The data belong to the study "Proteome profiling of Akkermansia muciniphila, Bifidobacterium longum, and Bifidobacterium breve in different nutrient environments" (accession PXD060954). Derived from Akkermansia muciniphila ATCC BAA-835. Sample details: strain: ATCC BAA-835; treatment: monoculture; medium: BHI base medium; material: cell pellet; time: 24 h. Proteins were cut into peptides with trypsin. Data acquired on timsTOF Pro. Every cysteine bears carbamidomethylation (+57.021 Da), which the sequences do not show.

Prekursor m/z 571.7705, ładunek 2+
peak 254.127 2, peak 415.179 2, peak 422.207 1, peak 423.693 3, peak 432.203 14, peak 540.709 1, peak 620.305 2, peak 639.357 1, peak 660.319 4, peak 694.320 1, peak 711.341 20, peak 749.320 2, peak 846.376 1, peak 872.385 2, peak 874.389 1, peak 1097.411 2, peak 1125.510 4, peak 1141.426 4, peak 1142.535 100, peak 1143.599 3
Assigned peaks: prec at 1142.535; b6 at 711.341; y3 at 432.203; y5 at 660.319; y7 at 872.385; b2-NH3 at 254.127; y3-NH3 at 415.179; b6-NH3 at 694.320
Candidate peptides:
1. NRPDLDPCR (confidence 0.90)
PTMs: only the fixed ones
Chemical formula: C45H75N17O16S
Monoisotopic mass: 1141.5298 Da
Matched intensity: 86%
Bonds covered: 3 of 8
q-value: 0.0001
Protein match: TatD-related deoxyribonuclease (Amuc_0988, B2UQT2)
Position in protein: 158-166
Observed mass: 1141.526 Da
Order not fixed by the main ion series: N1-R2, P3-D4, L5-D6, P7-R9